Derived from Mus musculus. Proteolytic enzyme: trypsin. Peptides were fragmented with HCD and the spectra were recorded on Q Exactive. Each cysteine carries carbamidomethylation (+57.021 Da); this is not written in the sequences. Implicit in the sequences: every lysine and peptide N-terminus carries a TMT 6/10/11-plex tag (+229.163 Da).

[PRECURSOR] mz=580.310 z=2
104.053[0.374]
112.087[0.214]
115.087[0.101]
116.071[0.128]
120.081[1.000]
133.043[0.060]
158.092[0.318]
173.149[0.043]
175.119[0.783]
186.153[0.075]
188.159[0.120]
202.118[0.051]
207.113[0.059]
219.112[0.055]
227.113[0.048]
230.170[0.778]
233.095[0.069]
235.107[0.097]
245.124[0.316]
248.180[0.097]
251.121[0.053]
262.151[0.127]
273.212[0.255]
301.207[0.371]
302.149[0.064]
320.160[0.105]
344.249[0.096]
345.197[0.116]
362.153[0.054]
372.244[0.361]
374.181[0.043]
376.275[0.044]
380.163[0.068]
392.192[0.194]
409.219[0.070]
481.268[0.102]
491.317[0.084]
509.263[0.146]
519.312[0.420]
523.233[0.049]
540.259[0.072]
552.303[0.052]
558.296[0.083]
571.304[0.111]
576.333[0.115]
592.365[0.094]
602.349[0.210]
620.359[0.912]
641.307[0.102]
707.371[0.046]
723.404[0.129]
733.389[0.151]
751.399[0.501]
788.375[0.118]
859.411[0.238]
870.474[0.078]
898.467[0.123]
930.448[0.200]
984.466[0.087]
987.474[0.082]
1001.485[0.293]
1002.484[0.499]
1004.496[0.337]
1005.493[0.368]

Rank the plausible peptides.
AAFTMFSR
Probability: 99%
Next best: none close

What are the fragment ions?
Imm-M at 104.053 | Imm-R-NH3 at 112.087 | Imm-F at 120.081 | y1-NH3 at 158.092 | y1 at 175.119 | FS-CO internal at 207.113 | AF internal at 219.112 | intact tag at 230.170 | TM internal at 233.095 | FS internal at 235.107 | y2-NH3 at 245.124 | y2 at 262.151 | a1 at 273.212 | b1 at 301.207 | AFT-H2O internal at 302.149 | AFT internal at 320.160 | a2 at 344.249 | FTM-H2O internal at 362.153 | b2 at 372.244 | FTM internal at 380.163 | y3-NH3 at 392.192 | y3 at 409.219 | a3 at 491.317 | b3 at 519.312 | y4-NH3 at 523.233 | y4 at 540.259 | precursor-H2O^2 at 571.304 | a4 at 592.365 | b4-H2O at 602.349 | b4 at 620.359 | y5 at 641.307 | a5 at 723.404 | b5-H2O at 733.389 | b5 at 751.399 | y6 at 788.375 | y7 at 859.411 | a6 at 870.474 | b6 at 898.467

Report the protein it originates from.
Lysosomal protective protein (Ctsa, P16675), residues 460 to 467.

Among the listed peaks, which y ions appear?
y1, y2, y3, y4, y5, y6 and y7.